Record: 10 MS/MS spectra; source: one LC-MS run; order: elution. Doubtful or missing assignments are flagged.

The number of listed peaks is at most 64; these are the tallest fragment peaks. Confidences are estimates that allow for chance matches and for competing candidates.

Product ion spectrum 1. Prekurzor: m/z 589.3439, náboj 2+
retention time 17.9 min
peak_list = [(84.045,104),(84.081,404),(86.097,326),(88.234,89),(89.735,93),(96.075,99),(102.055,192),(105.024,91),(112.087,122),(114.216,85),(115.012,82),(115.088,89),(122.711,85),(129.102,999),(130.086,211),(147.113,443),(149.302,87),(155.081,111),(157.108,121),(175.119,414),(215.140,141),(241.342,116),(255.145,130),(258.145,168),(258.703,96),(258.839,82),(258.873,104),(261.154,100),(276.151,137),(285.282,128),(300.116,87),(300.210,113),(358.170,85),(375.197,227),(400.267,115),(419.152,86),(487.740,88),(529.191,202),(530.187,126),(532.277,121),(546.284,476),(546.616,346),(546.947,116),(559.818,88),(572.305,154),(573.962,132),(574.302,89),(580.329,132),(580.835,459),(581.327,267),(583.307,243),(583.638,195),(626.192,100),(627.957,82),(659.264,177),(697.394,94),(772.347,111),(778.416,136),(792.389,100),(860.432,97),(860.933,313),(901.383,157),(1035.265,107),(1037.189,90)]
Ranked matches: {"GPVRAPAEKPR": "90%"}
Bond coverage: 4 of 10
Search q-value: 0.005
Residues whose order the peaks leave open: G1-P2, V3-A5, P6-E8, K9-P10
What each peak is: 84.045 [imm E-H2O], 84.081 [imm K-NH3], 102.055 [imm E], 112.087 [imm R-NH3], 155.081 [b2+], 157.108 [y1-H2O+], 175.119 [y1+], 255.145 [y2-NH3+], 400.267 [y3+], 580.329 [precursor-H2O++], 580.835 [precursor-NH3++], 697.394 [y6+], 778.416 [b8+]

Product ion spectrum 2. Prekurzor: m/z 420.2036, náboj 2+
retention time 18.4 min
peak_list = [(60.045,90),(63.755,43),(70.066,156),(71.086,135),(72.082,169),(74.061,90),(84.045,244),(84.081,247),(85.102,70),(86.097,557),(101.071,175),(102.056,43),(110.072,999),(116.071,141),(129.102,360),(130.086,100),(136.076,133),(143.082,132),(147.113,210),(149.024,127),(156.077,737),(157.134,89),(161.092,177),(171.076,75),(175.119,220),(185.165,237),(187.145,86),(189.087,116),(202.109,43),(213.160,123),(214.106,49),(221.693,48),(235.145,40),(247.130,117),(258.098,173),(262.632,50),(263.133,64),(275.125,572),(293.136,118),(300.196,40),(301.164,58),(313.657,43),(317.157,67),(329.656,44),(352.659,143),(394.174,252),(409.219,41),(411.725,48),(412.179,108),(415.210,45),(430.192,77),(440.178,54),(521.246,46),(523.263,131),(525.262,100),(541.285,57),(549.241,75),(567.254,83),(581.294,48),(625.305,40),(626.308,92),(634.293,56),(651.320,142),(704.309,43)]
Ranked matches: {"STQNSFR": "90%"}
Bond coverage: 4 of 6
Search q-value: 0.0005
Residues whose order the peaks leave open: S1-T2, S5-F6
What each peak is: 60.045 [a1+], 74.061 [imm T], 84.045 [imm Q-NH3], 101.071 [imm Q], 161.092 [a2+], 171.076 [b2-H2O+], 175.119 [y1+], 189.087 [b2+], 317.157 [y5-H2O++], 409.219 [y3+], 523.263 [y4+], 634.293 [y5-NH3+], 651.320 [y5+]

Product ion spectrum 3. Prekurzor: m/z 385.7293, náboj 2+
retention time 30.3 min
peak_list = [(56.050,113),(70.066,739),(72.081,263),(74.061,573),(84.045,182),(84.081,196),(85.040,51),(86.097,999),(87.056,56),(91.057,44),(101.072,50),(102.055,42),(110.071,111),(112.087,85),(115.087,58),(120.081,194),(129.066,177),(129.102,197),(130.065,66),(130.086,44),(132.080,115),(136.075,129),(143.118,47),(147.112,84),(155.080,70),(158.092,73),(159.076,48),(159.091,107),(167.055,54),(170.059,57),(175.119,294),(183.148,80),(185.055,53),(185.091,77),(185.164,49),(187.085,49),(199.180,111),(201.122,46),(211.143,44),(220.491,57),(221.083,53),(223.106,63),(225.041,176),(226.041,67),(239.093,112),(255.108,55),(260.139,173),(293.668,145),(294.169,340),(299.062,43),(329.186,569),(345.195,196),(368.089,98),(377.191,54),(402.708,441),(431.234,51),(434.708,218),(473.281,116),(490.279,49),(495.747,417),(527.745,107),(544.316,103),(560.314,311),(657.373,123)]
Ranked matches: {"LPSALNR": "95%"}
Bond coverage: 4 of 6
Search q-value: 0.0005
Residues whose order the peaks leave open: A4-N6
What each peak is: 70.066 [imm P], 86.097 [imm L/I], 87.056 [imm N], 112.087 [imm R-NH3], 158.092 [y1-NH3+], 175.119 [y1+], 183.148 [a2+], 211.143 [b2+], 329.186 [y6++], 473.281 [y4+], 560.314 [y5+]

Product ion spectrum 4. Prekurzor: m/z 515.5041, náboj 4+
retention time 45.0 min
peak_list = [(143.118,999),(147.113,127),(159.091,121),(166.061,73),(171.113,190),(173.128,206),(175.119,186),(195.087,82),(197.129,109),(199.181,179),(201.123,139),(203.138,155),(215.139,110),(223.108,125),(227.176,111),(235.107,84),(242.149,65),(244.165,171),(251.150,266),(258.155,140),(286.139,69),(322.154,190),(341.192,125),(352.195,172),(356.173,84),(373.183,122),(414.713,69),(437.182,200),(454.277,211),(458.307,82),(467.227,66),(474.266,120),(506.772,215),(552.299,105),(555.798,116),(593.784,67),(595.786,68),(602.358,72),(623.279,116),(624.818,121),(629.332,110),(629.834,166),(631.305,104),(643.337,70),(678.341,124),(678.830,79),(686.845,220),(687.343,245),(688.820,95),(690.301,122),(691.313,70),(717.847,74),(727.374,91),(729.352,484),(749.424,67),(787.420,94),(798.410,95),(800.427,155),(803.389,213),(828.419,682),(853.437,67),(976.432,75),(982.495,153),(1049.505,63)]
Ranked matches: {"LSPGGSLADAWAHQEGTHPK": "90%"}
Bond coverage: 7 of 19
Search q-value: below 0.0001
Residues whose order the peaks leave open: L1-S2, P3-A8, W11-A12, H13-H18
What each peak is: 147.113 [y1+], 159.091 [imm W], 173.128 [a2+], 201.123 [b2+], 244.165 [y2+], 467.227 [y8++], 595.786 [y10++], 631.305 [y11++], 688.820 [y12++]

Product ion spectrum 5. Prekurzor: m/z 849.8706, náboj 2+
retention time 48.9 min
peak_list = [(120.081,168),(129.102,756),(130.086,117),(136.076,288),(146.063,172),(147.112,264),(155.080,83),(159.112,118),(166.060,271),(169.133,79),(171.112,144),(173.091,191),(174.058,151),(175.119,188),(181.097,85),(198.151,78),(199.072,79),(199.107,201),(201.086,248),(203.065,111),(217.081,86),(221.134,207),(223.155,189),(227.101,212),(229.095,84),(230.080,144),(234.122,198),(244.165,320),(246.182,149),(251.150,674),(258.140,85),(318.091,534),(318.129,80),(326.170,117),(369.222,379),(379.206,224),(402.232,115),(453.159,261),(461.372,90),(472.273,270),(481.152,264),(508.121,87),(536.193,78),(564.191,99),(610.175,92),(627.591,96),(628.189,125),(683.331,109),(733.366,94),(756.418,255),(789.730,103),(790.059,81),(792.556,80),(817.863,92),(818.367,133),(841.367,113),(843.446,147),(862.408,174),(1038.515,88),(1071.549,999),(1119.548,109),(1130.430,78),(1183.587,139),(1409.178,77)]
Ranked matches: {"SDDYM[Oxidation]PMSPASVSAPK": "99%"}
Bond coverage: 9 of 15
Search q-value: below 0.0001
Residues whose order the peaks leave open: S1-D2, P6-M7, P9-V12, S13-A14
What each peak is: 129.102 [y1-H2O+], 130.086 [y1-NH3+], 136.076 [imm Y], 147.112 [y1+], 203.065 [b2+], 244.165 [y2+], 318.091 [b3+], 402.232 [y4+], 453.159 [a4+], 481.152 [b4+], 564.191 [b5-CH4SO+], 610.175 [b5-H2O+], 628.189 [b5+], 756.418 [y8+], 817.863 [precursor-CH4SO++], 818.367 [precursor-CH4SO++ isotope], 843.446 [y9+], 1071.549 [y11+]

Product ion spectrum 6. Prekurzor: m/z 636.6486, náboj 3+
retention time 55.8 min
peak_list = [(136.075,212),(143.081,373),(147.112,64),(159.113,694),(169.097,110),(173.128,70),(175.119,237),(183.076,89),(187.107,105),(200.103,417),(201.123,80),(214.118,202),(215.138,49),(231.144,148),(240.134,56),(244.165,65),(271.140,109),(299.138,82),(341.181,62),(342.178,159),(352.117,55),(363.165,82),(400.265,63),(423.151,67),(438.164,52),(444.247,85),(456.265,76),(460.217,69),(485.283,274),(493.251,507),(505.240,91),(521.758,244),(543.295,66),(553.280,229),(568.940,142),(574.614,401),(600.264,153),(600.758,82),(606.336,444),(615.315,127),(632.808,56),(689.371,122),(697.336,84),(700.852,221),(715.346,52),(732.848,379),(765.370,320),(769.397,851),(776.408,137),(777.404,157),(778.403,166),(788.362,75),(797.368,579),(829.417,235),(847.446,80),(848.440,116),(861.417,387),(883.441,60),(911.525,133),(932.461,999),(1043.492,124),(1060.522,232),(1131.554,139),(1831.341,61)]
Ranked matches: {"SVKEAEDNIREMLM[Oxidation]AR": "55%", "SVKEAEDNIREM[Oxidation]LMAR": "35%"}
What each peak is (top candidate): 159.113 [a2+], 169.097 [b2-H2O+], 175.119 [y1+], 187.107 [b2+], 444.247 [b4+], 574.614 [y14+++], 615.315 [precursor-CH4SO+++], 632.808 [y10++], 697.336 [y11++], 700.852 [y12-CH4SO++], 732.848 [y12++], 765.370 [y13-CH4SO++], 788.362 [y13-H2O++], 797.368 [y13++], 829.417 [y14-CH4SO++], 861.417 [y14++]
Further peaks fit a co-eluting peptide: AAAQYYLGNFR, charge 2, m/z 637.32; its peaks: 143.081 [b2+], 214.118 [b3+], 342.178 [b4+], 493.251 [y4+], 505.240 [b5+], 606.336 [y5+], 769.397 [y6+], 932.461 [y7+], 1060.522 [y8+], 1131.554 [y9+]

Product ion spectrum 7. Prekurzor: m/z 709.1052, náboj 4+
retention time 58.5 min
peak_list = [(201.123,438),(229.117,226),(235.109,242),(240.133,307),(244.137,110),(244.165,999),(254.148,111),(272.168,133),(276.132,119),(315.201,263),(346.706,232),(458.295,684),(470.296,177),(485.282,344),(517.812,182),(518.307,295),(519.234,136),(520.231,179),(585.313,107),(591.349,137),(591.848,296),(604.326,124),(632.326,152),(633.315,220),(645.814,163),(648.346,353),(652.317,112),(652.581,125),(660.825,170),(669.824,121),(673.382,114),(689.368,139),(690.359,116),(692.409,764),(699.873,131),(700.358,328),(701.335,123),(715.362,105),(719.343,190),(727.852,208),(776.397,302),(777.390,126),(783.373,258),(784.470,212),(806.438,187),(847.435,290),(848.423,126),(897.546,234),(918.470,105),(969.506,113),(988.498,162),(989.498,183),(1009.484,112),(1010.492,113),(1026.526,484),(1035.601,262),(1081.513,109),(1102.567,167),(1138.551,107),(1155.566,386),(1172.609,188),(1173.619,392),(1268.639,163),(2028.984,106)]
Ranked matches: {"VEKIDDFKAEDFQIEGYNPHPTIK": "99%"}
Bond coverage: 14 of 23
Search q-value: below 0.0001
Residues whose order the peaks leave open: V1-E2, K3-I4, K8-D11, P19-H20, P21-K24
What each peak is: 201.123 [a2+], 229.117 [b2+], 346.706 [y6++], 458.295 [y4+], 470.296 [b4+], 585.313 [b5+], 645.814 [b11++], 690.359 [y12-NH3++], 692.409 [y6+], 700.358 [b6+], 719.343 [b12++], 783.373 [b13++], 806.438 [y7+], 847.435 [b7+], 969.506 [y8+], 1009.484 [y9-NH3+], 1010.492 [y9-NH3+ isotope], 1026.526 [y9+], 1138.551 [y10-NH3+], 1155.566 [y10+], 1268.639 [y11+]

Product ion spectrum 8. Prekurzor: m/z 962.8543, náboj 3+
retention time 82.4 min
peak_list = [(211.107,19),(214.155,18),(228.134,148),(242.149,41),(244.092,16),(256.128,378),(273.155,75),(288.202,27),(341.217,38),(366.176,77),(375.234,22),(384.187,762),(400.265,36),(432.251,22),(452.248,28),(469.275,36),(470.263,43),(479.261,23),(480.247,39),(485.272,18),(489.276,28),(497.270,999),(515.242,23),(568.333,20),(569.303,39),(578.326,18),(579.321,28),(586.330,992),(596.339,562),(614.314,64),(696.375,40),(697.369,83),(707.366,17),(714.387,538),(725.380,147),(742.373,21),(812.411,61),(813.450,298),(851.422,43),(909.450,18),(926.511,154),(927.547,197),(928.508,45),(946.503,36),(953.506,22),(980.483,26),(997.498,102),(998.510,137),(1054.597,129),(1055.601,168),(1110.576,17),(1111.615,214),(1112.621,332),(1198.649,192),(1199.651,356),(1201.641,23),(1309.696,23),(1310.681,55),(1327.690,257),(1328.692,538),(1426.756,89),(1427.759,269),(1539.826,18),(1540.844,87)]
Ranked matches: {"LLQDQGLNIPSVVNFQIISTYKHMK": "60%"}
What each peak is: 452.248 [b4-H2O+], 470.263 [b4+], 946.503 [y16++]

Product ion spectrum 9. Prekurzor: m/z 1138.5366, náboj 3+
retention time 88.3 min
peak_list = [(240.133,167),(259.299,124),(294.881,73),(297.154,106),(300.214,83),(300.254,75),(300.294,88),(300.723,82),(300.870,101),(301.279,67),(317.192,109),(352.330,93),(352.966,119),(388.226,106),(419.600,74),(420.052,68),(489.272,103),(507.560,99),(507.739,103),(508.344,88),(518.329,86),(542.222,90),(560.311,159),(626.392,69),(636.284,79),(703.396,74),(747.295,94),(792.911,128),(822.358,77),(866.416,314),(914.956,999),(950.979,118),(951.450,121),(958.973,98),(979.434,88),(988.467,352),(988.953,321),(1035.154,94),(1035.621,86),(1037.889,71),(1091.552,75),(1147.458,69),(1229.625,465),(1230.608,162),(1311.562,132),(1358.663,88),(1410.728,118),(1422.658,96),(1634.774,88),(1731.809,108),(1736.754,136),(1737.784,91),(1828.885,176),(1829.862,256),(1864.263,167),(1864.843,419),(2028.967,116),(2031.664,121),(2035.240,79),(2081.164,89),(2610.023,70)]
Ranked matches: {"GQPASDTDGLDSVEAAAPPPILSSSVEWSTSGER": "60%"}
What each peak is: 297.154 [int(QPA)], 518.329 [int(PPPIL)], 636.284 [y6+], 822.358 [y7+], 866.416 [y16++], 1311.562 [y12+], 1634.774 [y15+], 1731.809 [y16+], 1828.885 [y17+]

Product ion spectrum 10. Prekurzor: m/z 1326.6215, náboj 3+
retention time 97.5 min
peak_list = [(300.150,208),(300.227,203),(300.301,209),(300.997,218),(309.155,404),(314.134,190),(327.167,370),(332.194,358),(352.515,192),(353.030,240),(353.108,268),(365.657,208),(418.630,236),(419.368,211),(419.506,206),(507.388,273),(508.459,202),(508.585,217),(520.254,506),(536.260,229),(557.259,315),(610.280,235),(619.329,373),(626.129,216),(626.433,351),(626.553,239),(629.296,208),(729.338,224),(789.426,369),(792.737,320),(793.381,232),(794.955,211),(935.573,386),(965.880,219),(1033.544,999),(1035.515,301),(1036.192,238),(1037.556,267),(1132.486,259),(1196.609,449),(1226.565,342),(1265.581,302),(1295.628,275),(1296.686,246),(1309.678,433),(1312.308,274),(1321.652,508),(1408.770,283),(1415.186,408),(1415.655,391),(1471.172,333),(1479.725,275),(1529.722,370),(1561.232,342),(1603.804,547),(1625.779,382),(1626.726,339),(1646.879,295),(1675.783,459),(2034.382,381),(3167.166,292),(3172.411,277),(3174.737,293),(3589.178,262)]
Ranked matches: {"SVDPTQTEYQGM[Oxidation]IEIVEEGDMKGEVYPFGIVGMANK": "45%", "SVDPTQTEYQGMIEIVEEGDM[Oxidation]KGEVYPFGIVGMANK": "45%"}
What each peak is (top candidate): 309.155 [int(PTQ-H2O)], 314.134 [int(DPT)], 327.167 [int(PTQ)], 332.194 [y3+], 520.254 [y5+], 557.259 [int(PTQTE)], 610.280 [b6-H2O+], 619.329 [y6+], 729.338 [b7+], 789.426 [y8+], 1033.544 [y10+], 1132.486 [b10-NH3+], 1196.609 [y11+], 1415.186 [y26++], 1675.783 [y30++], 3172.411 [b28-NH3+]

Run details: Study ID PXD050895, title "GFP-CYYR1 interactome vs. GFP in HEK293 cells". The specimen is from Homo sapiens. The study asks which proteins interact with the previously uncharacterised protein CYYR1. HEK293 cells were transfected with GFP-CYYR1 or GFP alone, and lysates were purified on GFP-Trap resin and compared by label-free quantitative proteomics, with five biological replicates per condition. GFP-Trap pull-down from transfected HEK293 lysates, on-bead trypsin/LysC digestion, C18 StageTip desalting; nanoLC (50 cm C18, 91 min gradient) on Q Exactive HF-X, data-dependent top-20 HCD, label-free quantification. Sample conditions: strain: HEK293; material: cell lysate; extract: GFP-Trap affinity pull-down. Protein cleavage by trypsin. Which instrument and fragmentation? Q Exactive HF-X and HCD.